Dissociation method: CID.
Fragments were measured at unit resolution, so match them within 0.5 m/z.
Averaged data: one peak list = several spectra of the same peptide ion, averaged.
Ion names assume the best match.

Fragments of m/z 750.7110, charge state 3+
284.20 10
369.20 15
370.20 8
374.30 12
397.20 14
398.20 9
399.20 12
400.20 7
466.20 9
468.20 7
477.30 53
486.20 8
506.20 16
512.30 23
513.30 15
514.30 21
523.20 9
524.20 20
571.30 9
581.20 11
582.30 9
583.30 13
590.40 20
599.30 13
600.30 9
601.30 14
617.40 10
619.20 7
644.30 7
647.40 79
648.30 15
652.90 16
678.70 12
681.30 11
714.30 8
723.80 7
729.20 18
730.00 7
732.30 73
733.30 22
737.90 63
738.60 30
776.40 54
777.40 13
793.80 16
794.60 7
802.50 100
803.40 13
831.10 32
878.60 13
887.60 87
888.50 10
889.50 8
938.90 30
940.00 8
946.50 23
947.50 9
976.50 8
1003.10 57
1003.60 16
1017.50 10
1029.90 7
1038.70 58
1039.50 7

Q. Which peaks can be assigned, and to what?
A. 374.30 -> y3 | 477.30 -> y4 | 571.30 -> b5 | 590.40 -> y5 | 617.40 -> b10 2+ | 647.40 -> y6 | 648.30 -> y6 M+1 | 652.90 -> b11 2+ | 681.30 -> b12 2+ | 737.90 -> b13 2+ | 776.40 -> y7 | 777.40 -> y7 M+1 | 802.50 -> b14 2+ | 831.10 -> b15 2+ | 878.60 -> b16-H2O 2+ | 887.60 -> b16 2+ | 938.90 -> b17 2+ | 946.50 -> y9 | 947.50 -> y9 M+1 | 976.50 -> b8 | 1003.10 -> b18 2+ | 1017.50 -> y10 | 1038.70 -> b19 2+

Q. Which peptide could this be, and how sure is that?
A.
  KTQNVYELQEAGIEGICQAR	0.99

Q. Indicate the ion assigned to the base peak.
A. The signal at m/z 802.50 corresponds to b14 2+, namely the first 14 residues (KTQNVYELQEAGIE), charge 2+.